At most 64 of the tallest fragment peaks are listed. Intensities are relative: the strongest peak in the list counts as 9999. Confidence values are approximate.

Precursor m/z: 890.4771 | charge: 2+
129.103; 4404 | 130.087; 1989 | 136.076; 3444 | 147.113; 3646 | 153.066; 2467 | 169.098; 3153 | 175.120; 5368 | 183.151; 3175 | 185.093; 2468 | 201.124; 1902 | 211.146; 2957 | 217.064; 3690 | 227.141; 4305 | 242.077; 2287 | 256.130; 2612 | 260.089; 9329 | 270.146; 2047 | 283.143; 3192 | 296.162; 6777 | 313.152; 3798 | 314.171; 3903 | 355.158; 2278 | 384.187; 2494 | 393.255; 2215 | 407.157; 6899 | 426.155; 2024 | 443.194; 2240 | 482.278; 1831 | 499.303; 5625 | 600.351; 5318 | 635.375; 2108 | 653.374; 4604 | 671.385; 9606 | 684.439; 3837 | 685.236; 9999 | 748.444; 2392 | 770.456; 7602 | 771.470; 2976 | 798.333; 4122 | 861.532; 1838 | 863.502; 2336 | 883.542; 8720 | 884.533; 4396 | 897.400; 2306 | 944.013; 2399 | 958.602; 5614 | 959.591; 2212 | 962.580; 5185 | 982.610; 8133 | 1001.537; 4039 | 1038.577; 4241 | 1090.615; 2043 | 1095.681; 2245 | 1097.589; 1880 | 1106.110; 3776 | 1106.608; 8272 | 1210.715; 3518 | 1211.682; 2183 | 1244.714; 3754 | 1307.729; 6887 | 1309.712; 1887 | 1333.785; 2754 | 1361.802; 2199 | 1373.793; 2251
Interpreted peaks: 175.120 = y1 +R; 499.303 = y4 +PLN; 600.351 = y5 +T; 671.385 = y6 +A; 770.456 = y7 +V; 883.542 = y8 +L; 982.610 = y9 +V; 1095.681 = y10 +I; 1210.715 = y11 +D; 1373.793 = y12 +Y; 260.089 = b2 +[+57.0215]-SD; 407.157 = b3 +F; 798.333 = b6 +YDI; 897.400 = b7 +V; 482.278 = y4-NH3; 653.374 = y6-H2O; 242.077 = b2-H2O; 183.151 = int PL-CO; 211.146 = int PL; 270.146 = int ATP; 136.076 = imm(Y)
Candidates, best first:
* [+57.0215]-SDFYDIVLVATPLNR | 0.65
* SD[+57.0215]FYDIVLVATPLNR | 0.10
Measured neutral mass: 1778.940 Da

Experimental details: This one is from Homo sapiens. Sample details: material: kidney biopsy, formalin-fixed paraffin-embedded; clinical group: focal segmental glomerulosclerosis (children). Proteins were cut into peptides with trypsin. Fragmentation was carried out by HCD, with Q Exactive HF as the instrument.